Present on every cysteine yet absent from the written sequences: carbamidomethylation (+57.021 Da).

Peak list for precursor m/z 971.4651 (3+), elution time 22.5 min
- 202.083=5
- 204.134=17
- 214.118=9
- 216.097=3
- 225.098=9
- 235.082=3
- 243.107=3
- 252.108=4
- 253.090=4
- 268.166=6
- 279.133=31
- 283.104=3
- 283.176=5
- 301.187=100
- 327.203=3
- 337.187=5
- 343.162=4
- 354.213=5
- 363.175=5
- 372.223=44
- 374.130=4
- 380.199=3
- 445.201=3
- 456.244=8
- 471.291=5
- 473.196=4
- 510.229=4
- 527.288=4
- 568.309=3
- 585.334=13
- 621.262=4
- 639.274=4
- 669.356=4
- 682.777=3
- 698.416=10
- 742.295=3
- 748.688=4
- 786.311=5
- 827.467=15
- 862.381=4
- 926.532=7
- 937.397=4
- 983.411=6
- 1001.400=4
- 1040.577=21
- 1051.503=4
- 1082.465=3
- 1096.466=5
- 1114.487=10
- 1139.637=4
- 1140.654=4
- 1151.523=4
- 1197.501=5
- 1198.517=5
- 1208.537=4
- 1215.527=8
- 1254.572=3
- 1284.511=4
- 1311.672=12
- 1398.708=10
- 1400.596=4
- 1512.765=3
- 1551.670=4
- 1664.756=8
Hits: unassigned

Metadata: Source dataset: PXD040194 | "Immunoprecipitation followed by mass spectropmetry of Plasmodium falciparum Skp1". This sample is of Plasmodium falciparum 3D7 origin. Digestion enzyme: trypsin. Fragmentation: HCD; instrument: Q Exactive HF.